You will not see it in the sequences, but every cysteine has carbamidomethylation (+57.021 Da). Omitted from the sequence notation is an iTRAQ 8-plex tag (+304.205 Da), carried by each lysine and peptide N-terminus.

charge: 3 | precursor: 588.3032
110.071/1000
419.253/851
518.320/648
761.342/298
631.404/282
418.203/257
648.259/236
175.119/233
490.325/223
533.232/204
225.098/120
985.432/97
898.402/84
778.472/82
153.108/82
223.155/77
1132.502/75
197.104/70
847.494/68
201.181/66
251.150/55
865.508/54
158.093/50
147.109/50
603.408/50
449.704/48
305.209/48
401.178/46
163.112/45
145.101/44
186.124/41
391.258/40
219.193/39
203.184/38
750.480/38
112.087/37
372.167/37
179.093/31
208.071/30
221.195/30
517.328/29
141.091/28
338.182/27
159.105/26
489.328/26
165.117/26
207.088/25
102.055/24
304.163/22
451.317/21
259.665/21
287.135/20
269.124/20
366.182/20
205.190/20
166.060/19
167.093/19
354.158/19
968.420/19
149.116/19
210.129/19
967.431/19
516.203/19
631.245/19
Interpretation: NVLFSHLDDNER (99%)
Formula: C69[13C]7H119N22[15N]O25
Mass error: -4.2 ppm
Matched intensity: 86%
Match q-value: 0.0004
Measured neutral mass: 1761.888 Da
Stretches of unproven order: none
Assigned peaks: [(102.055, "immonium E"), (110.071, "immonium H"), (112.087, "immonium R-NH3"), (158.093, "y1-NH3"), (175.119, "y1"), (197.104, "int(SH-CO)"), (207.088, "int(SH-H2O)"), (223.155, "int(HL-CO)"), (225.098, "int(SH)"), (251.150, "int(HL)"), (287.135, "y2-NH3"), (304.163, "y2"), (338.182, "int(SHL)"), (372.167, "y6-H2O++"), (391.258, "a1"), (401.178, "y3-NH3"), (418.203, "y3"), (419.253, "b1"), (449.704, "y7++"), (490.325, "a2"), (516.203, "y4-NH3"), (518.320, "b2"), (533.232, "y4"), (603.408, "a3"), (631.404, "b3"), (648.259, "y5"), (750.480, "a4"), (761.342, "y6"), (778.472, "b4"), (847.494, "b5-H2O"), (865.508, "b5"), (898.402, "y7"), (967.431, "y8-H2O"), (985.432, "y8"), (1132.502, "y9")]

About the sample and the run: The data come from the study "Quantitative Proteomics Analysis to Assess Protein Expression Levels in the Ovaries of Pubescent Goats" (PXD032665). The sample under study is from Capra hircus. Conditions of this sample: strain: Anhui white goat; material: ovary; itraq mix: prepubertal and pubertal ovaries. Cleavage enzyme: trypsin. The data come from Q Exactive HF.